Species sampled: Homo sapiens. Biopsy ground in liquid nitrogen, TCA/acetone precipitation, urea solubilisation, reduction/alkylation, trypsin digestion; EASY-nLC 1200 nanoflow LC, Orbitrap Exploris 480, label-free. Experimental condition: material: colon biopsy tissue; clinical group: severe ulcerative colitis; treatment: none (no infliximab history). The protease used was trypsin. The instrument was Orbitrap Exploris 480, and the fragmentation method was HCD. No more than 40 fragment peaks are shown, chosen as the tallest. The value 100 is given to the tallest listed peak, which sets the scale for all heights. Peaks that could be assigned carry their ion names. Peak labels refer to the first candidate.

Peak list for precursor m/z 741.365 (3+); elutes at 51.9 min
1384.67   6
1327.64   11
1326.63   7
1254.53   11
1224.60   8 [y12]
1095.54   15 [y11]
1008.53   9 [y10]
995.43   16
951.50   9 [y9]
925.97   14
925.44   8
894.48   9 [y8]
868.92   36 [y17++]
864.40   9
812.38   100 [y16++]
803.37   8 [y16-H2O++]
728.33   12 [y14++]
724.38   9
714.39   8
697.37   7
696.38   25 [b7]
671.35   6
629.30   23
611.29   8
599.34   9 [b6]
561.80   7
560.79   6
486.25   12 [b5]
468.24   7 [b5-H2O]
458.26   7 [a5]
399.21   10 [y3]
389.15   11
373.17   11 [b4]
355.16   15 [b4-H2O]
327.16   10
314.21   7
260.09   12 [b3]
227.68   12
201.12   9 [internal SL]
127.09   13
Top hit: GDSLLLPAAC[Carbamidomethyl]ESGGPTPSLSHR
ID confidence: secure
Calculated monoisotopic mass: 2221.0797 Da | Share of listed intensity explained: 61% | Bond coverage: 12 of 21 | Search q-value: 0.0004 | Protein match: HCLS1-binding protein 3 (HS1BP3, Q53T59) | Location: 278-299 | Protein's organism: Homo sapiens | Observed mass: 2221.073 Da | Stretches of unproven order: G1-S3, A9-C10, P15-L19, S20-R22